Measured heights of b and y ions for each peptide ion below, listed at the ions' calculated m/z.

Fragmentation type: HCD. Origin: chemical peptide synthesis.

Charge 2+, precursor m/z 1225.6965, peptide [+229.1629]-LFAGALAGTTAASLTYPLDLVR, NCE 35
```text
175.1190: 31.2% y1
274.1874: 6.2% y2
343.2543: 81.2% b1
387.2714: 100.0% y3
490.3227: 70.8% b2
502.2984: 8.3% y4
561.3598: 54.2% b3
618.3813: 47.9% b4
689.4184: 91.7% b5
712.4352: 39.6% y6
802.5024: 72.9% b6
873.5396: 54.2% b7
875.4985: 18.8% y7
930.5610: 18.8% b8
976.5462: 16.7% y8
1031.6086: 16.7% b9
1089.6302: 12.5% y9
1132.6564: 10.4% b10
1176.6624: 18.8% y10
1203.6935: 18.8% b11
1247.6995: 18.8% y11
1274.7306: 16.7% b12
1318.7366: 18.8% y12
1361.7626: 10.4% b13
1419.7842: 16.7% y13
1474.8467: 4.2% b14
1520.8319: 12.5% y14
1575.8944: 8.3% b15
1577.8534: 47.9% y15
1648.8905: 41.7% y16
1738.9578: 4.2% b16
1761.9745: 20.8% y17
1833.0116: 8.3% y18
1890.0331: 22.9% y19
1961.0702: 14.6% y20
```

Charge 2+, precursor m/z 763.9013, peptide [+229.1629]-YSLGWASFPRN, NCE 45
```text
133.0608: 2.5% y1
289.1619: 4.9% y2
386.2146: 55.6% y3
393.2336: 75.3% b1
480.2656: 72.9% b2
533.2831: 14.8% y4
593.3496: 38.3% b3
620.3151: 9.9% y5
650.3711: 100.0% b4
691.3522: 11.1% y6
836.4504: 35.8% b5
877.4315: 3.7% y7
907.4875: 21.0% b6
934.4530: 11.1% y8
994.5195: 9.9% b7
1047.5370: 4.9% y9
1134.5691: 8.6% y10
```

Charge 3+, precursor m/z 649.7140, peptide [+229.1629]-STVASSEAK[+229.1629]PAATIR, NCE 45
```text
175.1190: 100.0% y1
288.2030: 11.0% y2
317.2022: 31.0% b1
389.2507: 5.0% y3
418.2499: 47.0% b2
460.2878: 6.0% y4
517.3184: 40.0% b3
528.8400: 6.0% y8^2
531.3250: 7.0% y5
588.3555: 32.0% b4
593.3613: 3.0% y9^2
628.3777: 47.0% y6
636.8773: 3.0% y10^2
660.3822: 19.0% b9^2
675.3875: 20.0% b5
680.3933: 3.0% y11^2
715.9119: 3.0% y12^2
744.4271: 16.0% b11^2
762.4195: 10.0% b6
765.4460: 4.0% y13^2
779.9457: 6.0% b12^2
830.4695: 3.0% b13^2
891.4621: 22.0% b7
962.4992: 12.0% b8
985.6356: 3.0% y7
1056.6727: 6.0% y8
1272.7473: 4.0% y10
1359.7793: 6.0% y11
1430.8164: 8.0% y12
```

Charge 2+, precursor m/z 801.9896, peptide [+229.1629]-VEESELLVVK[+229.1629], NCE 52
```text
329.2386: 100.0% b1
376.2757: 46.0% y1
458.2812: 83.0% b2
475.3441: 21.0% y2
574.4125: 6.0% y3
587.3238: 68.0% b3
674.3558: 55.0% b4
687.4966: 2.0% y4
803.3984: 82.0% b5
916.4825: 17.0% b6
```

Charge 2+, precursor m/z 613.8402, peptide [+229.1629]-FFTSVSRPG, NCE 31
```text
329.1932: 26.0% y3
377.2386: 59.0% b1
416.2252: 17.0% y4
515.2936: 8.0% y5
524.3070: 29.0% b2
602.3256: 23.0% y6
625.3547: 25.0% b3
703.3734: 38.0% y7
712.3867: 50.0% b4
811.4551: 53.0% b5
850.4418: 80.0% y8
898.4872: 100.0% b6
```

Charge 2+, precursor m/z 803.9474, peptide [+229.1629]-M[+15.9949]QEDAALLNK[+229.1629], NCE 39
```text
376.2757: 78.0% y1
377.2056: 17.0% b1
490.3187: 100.0% y2
505.2642: 6.0% b2
603.4027: 81.0% y3
634.3068: 4.0% b3
716.4868: 52.0% y4
749.3337: 13.0% b4
787.5239: 41.0% y5
820.3708: 12.0% b5
858.5610: 77.0% y6
891.4080: 13.0% b6
973.5880: 26.0% y7
1004.4920: 9.0% b7
1102.6306: 15.0% y8
1230.6891: 21.0% y9
```

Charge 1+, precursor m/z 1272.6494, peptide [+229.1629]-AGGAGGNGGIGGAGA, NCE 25
```text
301.2073: 7.0% b1
358.2288: 5.0% b2
415.2502: 7.0% b3
486.2874: 23.0% b4
543.3088: 13.0% b5
600.3303: 9.0% b6
714.3732: 36.0% b7
771.3947: 20.0% b8
787.3693: 7.0% y11
828.4161: 30.0% b9
858.4064: 6.0% y12
941.5002: 100.0% b10
972.4493: 31.0% y14
998.5217: 33.0% b11
1055.5431: 30.0% b12
1126.5802: 66.0% b13
1183.6017: 23.0% b14
```

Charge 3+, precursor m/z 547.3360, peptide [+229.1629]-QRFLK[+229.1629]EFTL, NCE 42
```text
120.0811: 100.0% Imm-F
132.1019: 18.0% y1
233.1496: 21.0% y2
257.6686: 18.0% b2^2
331.2028: 4.0% b3^2
358.2288: 33.0% b1
387.7448: 3.0% b4^2
490.3049: 25.0% y6^2
514.3299: 4.0% b2
566.3738: 3.0% b5^2
630.8951: 8.0% b6^2
641.8896: 4.0% y8^2
661.3983: 2.0% b3
774.4824: 12.0% b4
866.5185: 5.0% y5
979.6025: 3.0% y6
1126.6710: 3.0% y7
```

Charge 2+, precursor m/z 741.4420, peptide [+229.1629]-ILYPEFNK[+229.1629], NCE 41
```text
343.2543: 100.0% b1
376.2757: 23.0% y1
432.2448: 1.0% y5^2
456.3383: 74.0% b2
490.3187: 18.0% y2
619.4017: 22.0% b3
637.3871: 23.0% y3
766.4297: 7.0% y4
845.4970: 6.0% b5
863.4824: 42.0% y5
1026.5458: 8.0% y6
1139.6299: 3.0% y7
```

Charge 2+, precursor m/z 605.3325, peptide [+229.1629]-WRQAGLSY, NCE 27
```text
182.0812: 34.0% y1
269.1132: 72.0% y2
382.1973: 2.0% y3
386.2268: 10.0% b4^2
414.7375: 18.0% b5^2
416.2495: 7.0% b1
471.2796: 49.0% b6^2
514.7956: 100.0% b7^2
572.3506: 12.0% b2
771.4464: 4.0% b4
794.4155: 14.0% y7
828.4678: 11.0% b5
941.5519: 29.0% b6
1028.5839: 10.0% b7
```

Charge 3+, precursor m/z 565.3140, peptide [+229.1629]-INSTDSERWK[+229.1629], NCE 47
```text
343.2543: 39.0% b1
359.7317: 12.0% y3^2
376.2757: 100.0% y1
457.2972: 36.0% b2
467.7690: 35.0% y5^2
544.3292: 20.0% b3
562.3550: 55.0% y2
575.8063: 8.0% y7^2
645.3769: 12.0% b4
760.4039: 50.0% b5
847.4359: 6.0% b6
976.4785: 9.0% b7
```

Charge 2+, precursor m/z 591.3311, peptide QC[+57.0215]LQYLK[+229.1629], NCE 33
```text
289.0965: 24.0% b2
376.2757: 100.0% y1
402.1806: 24.0% b3
489.3598: 77.0% y2
652.4232: 69.0% y3
780.4817: 35.0% y4
893.5658: 25.0% y5
```

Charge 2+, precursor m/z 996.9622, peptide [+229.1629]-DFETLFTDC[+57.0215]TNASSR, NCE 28
```text
345.1971: 75.0% b1
621.3082: 50.0% b3
722.3558: 25.0% b4
795.3414: 100.0% y7
835.4399: 50.0% b5
982.5083: 25.0% b6
1198.5829: 25.0% b8
```

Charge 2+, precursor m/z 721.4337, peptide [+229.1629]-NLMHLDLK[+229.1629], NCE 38
```text
344.2131: 55.0% b1
376.2757: 100.0% y1
457.2972: 51.0% b2
489.3598: 81.0% y2
588.3377: 46.0% b3
604.3867: 32.0% y3
717.4708: 27.0% y4
725.3966: 34.0% b4
838.4807: 15.0% b5
854.5297: 29.0% y5
953.5076: 39.0% b6
985.5702: 19.0% y6
1098.6543: 8.0% y7
```